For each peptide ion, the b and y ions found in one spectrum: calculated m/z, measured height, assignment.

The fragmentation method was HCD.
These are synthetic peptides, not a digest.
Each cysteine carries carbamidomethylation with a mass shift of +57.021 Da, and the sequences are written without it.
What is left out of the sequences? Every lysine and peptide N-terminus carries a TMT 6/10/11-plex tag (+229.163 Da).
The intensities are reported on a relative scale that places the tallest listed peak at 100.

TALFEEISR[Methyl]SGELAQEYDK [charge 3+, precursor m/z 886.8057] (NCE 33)
331.218, 21 b1
376.276, 100 y1
402.255, 14 b2
491.303, 19 y2
515.339, 25 b3
645.866, 9 b9^2+
654.366, 26 y3
662.407, 15 b4
782.414, 19 b12^2+
783.409, 28 y4
791.450, 18 b5
869.962, 13 y13^2+
911.467, 18 y5
920.493, 24 b6
938.504, 10 b15^2+
982.504, 14 y6
999.005, 11 y15^2+
1003.026, 15 b16^2+
1033.577, 10 b7
1072.539, 17 y16^2+
1095.588, 11 y7
1142.071, 21 b18^2+

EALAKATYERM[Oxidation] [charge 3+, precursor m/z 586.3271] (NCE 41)
166.053, 34 y1
322.154, 12 y2
359.213, 80 b1
430.250, 62 b2
486.318, 81 b5^2+
521.837, 69 b6^2+
543.334, 53 b3
572.361, 100 b7^2+
614.371, 30 b4
653.892, 45 b8^2+
699.884, 3 y10^2+
718.414, 84 b9^2+

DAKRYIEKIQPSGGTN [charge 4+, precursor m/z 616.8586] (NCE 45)
133.061, 100 y1
234.108, 16 y2
310.536, 8 b4^3+
345.197, 22 b1
387.250, 7 b3^2+
416.234, 4 b2
465.300, 7 b4^2+
564.685, 8 b8^3+
602.380, 19 b9^3+
603.374, 6 b6^2+
645.066, 25 b10^3+
667.895, 17 b7^2+
677.417, 5 b11^3+
683.733, 3 y14^3+
706.428, 6 b12^3+
725.435, 10 b13^3+
744.442, 7 b14^3+
846.524, 4 b8^2+
967.096, 6 b10^2+